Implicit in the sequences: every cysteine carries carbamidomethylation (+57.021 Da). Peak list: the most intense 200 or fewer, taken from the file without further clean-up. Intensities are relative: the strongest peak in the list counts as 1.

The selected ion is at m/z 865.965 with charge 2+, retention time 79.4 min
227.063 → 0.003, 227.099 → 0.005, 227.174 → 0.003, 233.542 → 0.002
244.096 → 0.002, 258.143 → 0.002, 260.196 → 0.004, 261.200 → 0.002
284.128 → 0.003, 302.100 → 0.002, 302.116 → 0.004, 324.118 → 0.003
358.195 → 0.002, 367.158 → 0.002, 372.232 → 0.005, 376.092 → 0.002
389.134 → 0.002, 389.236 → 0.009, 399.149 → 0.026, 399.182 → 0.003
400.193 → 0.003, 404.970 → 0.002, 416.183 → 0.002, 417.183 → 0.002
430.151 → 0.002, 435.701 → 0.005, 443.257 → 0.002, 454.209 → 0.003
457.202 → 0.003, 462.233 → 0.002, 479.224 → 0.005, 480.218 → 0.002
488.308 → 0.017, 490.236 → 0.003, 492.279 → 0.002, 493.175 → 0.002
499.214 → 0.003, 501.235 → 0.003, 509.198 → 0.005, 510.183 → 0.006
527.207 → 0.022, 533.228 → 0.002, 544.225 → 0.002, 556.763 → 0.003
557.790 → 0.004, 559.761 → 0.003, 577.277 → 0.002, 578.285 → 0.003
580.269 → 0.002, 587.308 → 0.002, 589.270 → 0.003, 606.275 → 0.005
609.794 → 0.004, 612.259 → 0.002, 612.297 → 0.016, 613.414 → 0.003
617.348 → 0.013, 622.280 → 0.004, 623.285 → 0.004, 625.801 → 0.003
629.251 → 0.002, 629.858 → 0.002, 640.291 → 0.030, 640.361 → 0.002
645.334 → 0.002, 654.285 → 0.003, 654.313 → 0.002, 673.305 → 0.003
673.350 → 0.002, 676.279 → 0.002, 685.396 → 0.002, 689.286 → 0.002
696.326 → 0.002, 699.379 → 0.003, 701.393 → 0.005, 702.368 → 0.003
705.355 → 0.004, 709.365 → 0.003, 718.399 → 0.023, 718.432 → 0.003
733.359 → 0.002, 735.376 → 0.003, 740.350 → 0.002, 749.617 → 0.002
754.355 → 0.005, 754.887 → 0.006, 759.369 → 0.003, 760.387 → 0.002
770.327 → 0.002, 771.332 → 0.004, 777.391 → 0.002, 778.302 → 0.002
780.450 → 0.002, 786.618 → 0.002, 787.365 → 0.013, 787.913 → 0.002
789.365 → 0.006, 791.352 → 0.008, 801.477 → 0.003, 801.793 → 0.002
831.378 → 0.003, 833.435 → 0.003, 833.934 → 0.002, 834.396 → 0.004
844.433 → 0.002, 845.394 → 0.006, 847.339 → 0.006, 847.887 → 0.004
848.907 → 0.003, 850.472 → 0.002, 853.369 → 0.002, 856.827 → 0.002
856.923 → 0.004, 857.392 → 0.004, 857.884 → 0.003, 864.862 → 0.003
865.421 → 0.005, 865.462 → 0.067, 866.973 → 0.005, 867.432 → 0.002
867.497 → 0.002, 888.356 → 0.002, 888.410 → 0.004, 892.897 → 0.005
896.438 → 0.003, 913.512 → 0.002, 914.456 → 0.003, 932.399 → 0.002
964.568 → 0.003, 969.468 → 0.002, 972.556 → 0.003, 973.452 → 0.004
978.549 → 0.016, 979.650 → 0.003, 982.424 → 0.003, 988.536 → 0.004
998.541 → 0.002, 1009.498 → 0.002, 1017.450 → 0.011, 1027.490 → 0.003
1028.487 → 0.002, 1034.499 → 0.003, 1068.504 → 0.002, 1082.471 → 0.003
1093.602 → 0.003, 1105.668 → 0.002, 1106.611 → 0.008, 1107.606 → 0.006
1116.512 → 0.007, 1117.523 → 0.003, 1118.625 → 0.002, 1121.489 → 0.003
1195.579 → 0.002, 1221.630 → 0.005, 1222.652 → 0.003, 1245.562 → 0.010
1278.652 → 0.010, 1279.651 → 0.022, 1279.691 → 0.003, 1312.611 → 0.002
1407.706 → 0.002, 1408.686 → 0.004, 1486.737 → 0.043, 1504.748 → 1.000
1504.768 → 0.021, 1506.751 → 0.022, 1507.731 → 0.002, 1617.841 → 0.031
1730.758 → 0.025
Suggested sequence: LIPEGDQIFTEVELK
Posterior probability: 0.99
PTMs: none
Calculated monoisotopic mass: 1729.9138 Da
Matched intensity: 67%
Bond coverage: 12 of 14
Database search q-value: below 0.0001
Residues whose order the peaks leave open: I8-F9, L14-K15
Identified fragments:
m/z 260.196: y2
m/z 389.236: y3
m/z 488.308: y4
m/z 617.348: y5
m/z 718.399: y6
m/z 978.549: y8
m/z 1106.611: y9
m/z 1221.630: y10
m/z 1278.652: y11
m/z 1407.706: y12
m/z 1504.748: y13
m/z 1617.841: y14
m/z 227.174: b2
m/z 1486.737: y13-H2O
m/z 492.279: b5-H2O
m/z 735.376: b7-H2O
m/z 302.100: EGD internal
m/z 399.149: PEGD internal
m/z 527.207: PEGDQ internal
m/z 640.291: PEGDQI internal
m/z 1107.606: y9 isotope

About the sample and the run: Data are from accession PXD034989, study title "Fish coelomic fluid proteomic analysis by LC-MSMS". Proteins were digested with trypsin. Instrument used: timsTOF Pro.